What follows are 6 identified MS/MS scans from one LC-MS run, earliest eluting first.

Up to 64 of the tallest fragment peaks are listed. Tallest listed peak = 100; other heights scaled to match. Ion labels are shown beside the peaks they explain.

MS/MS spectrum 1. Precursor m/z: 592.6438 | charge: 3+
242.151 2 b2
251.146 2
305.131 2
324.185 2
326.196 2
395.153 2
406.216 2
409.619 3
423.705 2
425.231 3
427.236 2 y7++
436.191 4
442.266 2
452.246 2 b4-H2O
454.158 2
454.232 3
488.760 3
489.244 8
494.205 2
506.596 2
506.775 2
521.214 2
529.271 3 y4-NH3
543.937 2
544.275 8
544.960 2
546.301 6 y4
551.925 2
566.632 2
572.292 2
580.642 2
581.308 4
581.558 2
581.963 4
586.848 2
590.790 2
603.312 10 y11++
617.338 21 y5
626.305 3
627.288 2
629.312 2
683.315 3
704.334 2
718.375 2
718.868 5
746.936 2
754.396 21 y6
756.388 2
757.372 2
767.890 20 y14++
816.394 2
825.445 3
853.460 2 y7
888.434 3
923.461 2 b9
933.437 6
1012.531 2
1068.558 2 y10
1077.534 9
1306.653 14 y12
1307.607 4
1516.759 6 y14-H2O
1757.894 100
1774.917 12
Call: QIVETHGGTVHAENRK (very high)
Monoisotopic mass: 1774.9074 Da | Precursor error: +1.2 ppm | Explained intensity: 31% | Measured neutral mass: 1774.910 Da

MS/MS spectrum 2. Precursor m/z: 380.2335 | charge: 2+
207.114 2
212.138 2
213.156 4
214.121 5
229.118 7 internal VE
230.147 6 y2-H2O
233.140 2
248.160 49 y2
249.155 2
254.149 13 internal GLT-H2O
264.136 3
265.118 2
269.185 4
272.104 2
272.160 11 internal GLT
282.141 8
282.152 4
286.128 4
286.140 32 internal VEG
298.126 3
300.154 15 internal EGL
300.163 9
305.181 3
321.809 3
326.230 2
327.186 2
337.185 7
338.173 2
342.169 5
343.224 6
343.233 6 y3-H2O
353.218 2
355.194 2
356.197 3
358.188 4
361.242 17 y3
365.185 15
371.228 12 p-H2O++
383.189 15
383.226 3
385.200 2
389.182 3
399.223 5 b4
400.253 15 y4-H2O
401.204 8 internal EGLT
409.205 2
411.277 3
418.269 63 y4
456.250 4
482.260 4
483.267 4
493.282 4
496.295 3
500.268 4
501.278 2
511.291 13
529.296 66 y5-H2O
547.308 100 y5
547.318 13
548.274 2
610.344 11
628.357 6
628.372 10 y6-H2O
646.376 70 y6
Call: LVEGLTK (very high)
Monoisotopic mass: 758.4538 Da | Precursor error: -1.8 ppm | Explained intensity: 70% | Measured neutral mass: 758.452 Da

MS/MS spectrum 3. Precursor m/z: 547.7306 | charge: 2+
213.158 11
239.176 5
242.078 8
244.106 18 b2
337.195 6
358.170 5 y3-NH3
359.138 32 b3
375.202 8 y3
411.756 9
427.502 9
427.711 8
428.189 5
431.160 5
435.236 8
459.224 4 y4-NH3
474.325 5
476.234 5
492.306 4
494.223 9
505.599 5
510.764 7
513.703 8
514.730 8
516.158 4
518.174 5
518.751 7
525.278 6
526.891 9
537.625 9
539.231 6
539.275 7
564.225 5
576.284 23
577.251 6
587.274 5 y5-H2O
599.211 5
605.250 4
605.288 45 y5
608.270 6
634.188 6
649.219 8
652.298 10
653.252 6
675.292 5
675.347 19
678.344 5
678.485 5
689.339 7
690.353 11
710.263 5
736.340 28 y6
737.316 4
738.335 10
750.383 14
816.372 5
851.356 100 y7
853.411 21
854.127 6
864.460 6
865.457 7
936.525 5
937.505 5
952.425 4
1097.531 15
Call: GWDMETAER (very high)
Monoisotopic mass: 1093.4499 Da | Precursor error: -2.9 ppm | Explained intensity: 37% | Measured neutral mass: 1093.447 Da

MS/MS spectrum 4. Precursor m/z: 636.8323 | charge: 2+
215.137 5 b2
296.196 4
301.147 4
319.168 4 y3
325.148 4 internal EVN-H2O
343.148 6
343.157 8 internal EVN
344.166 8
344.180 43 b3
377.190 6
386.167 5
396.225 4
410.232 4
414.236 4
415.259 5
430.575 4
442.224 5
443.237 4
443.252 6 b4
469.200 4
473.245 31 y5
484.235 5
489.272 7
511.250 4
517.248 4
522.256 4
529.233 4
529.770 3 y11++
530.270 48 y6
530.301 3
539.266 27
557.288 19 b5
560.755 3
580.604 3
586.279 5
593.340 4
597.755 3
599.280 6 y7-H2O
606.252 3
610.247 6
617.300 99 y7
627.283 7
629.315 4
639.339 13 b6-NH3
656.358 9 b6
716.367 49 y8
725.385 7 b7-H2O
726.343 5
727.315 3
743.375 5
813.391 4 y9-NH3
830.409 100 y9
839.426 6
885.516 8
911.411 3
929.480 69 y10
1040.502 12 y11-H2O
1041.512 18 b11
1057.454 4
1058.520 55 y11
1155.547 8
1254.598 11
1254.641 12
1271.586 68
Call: TLEVNVSGPGSGR (very high)
Monoisotopic mass: 1271.6470 Da | Precursor error: +2.4 ppm | Explained intensity: 67% | Measured neutral mass: 1271.650 Da

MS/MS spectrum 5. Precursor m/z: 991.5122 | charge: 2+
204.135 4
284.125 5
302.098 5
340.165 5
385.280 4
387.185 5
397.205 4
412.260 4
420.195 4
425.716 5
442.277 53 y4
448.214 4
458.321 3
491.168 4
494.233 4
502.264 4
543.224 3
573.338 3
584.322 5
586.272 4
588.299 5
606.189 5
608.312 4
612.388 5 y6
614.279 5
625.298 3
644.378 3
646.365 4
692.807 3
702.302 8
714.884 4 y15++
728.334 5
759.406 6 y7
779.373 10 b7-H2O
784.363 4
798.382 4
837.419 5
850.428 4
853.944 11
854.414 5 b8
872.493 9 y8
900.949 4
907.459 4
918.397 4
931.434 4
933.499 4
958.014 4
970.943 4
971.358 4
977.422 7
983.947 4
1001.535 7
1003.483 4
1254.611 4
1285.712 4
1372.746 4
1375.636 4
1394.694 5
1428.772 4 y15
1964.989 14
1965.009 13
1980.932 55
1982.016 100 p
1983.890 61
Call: LYYNGSVGGQAIM[Oxidation]GIPAVR (high)
Monoisotopic mass: 1981.0091 Da | Precursor error: +0.4 ppm | Explained intensity: 35% | Measured neutral mass: 1981.010 Da

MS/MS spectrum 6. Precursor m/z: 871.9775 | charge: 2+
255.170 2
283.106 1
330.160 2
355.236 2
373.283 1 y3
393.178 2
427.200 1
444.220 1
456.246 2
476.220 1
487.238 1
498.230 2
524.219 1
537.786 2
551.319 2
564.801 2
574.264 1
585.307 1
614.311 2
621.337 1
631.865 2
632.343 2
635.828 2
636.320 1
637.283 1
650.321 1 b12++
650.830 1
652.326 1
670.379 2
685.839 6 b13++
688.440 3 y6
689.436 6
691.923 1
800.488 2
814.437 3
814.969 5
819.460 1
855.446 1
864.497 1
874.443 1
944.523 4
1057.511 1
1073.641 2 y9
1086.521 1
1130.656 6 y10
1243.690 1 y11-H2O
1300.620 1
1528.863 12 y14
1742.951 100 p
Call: DVGPLMGKEQPFAILK (high)
Monoisotopic mass: 1741.9437 Da | Precursor error: -1.9 ppm | Explained intensity: 65% | Measured neutral mass: 1741.940 Da

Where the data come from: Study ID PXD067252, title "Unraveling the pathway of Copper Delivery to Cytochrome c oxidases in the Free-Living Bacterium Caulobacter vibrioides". Organism: Caulobacter vibrioides NA1000. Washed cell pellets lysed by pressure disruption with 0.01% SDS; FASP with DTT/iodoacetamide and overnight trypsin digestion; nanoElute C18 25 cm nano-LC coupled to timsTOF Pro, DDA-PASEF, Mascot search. Experimental condition: strain: NA1000; material: whole cells. The sample was digested using trypsin. Data were collected on timsTOF Pro.